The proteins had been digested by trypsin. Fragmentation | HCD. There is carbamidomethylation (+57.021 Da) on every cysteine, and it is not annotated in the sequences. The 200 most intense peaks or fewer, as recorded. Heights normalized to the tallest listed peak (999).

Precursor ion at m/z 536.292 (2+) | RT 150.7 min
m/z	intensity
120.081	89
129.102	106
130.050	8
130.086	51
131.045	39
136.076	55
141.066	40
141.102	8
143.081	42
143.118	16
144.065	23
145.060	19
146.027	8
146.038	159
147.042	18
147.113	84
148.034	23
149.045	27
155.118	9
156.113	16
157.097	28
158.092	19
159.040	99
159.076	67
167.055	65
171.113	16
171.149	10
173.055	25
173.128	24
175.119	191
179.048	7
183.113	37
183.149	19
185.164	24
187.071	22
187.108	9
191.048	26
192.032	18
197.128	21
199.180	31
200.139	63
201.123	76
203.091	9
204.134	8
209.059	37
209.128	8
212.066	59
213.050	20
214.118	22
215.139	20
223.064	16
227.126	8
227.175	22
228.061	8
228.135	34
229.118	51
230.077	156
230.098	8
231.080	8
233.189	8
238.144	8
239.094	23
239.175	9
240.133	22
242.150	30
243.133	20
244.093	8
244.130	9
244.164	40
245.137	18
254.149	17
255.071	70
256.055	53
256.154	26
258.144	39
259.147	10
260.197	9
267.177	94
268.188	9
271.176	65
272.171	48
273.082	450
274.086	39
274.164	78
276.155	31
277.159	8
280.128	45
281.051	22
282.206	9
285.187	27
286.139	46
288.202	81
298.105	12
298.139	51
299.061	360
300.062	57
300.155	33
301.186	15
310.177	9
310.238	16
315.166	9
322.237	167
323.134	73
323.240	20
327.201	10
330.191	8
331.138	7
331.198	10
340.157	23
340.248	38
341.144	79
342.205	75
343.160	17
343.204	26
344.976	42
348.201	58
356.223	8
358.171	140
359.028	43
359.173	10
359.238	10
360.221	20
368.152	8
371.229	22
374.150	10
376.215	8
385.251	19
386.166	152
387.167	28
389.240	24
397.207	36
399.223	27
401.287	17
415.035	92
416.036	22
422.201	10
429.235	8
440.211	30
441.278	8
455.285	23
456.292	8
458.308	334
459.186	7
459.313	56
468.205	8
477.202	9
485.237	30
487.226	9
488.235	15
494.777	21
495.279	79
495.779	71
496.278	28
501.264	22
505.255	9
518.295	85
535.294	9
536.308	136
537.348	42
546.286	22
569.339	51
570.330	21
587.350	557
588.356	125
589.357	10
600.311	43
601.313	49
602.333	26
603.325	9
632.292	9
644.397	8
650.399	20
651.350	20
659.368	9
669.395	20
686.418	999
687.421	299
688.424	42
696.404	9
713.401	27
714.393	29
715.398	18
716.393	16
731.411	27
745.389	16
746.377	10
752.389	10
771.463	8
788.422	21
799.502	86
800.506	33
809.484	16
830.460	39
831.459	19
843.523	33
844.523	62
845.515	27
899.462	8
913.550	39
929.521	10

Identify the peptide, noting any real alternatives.
[Carbamyl]-DNIVEGIIR
Confidence: 99%

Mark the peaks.
686.418 -> y6, 587.350 -> y5, 273.082 -> b2, 458.308 -> y4, 687.421 -> y6 M+1, 175.119 -> y1, 386.166 -> b3, 358.171 -> a3, 588.356 -> y5 M+1, 159.040 -> b1, 799.502 -> y7, 288.202 -> y2, 201.123 -> internal VE-CO, 255.071 -> b2-H2O, 159.076 -> internal EG-CO, 271.176 -> y2-NH3, 200.139 -> internal NI-CO, 459.313 -> y4 M+1, 256.055 -> b2-NH3, 229.118 -> internal VE, 569.339 -> y5-H2O, 286.139 -> internal VEG, 688.424 -> y6 M+2, 274.086 -> b2 M+1, 131.045 -> a1, 913.550 -> y8, 228.135 -> internal NI, 800.506 -> y7 M+1, 300.155 -> internal EGI, 199.180 -> internal II-CO, 485.237 -> b4, 387.167 -> b3 M+1, 399.223 -> internal IVEG, 227.175 -> internal II, 187.071 -> internal EG, 669.395 -> y6-NH3, 158.092 -> y1-NH3, 401.287 -> y3, 143.118 -> internal GI-CO, 171.113 -> internal GI, 359.173 -> a3 M+1, 327.201 -> internal NIV, 589.357 -> y5 M+2, 441.278 -> y4-NH3, 468.205 -> b4-NH3, 368.152 -> b3-H2O

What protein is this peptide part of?
Importin-8 (IPO8, O15397), residues 94 to 102.

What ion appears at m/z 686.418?
m/z 686.418 corresponds to y6, i.e. the last 6 residues (VEGIIR), charge 1+.

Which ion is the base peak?
Assignment for m/z 686.418: y6, i.e. the last 6 residues (VEGIIR), charge 1+.

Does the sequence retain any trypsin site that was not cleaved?
No missed cleavages.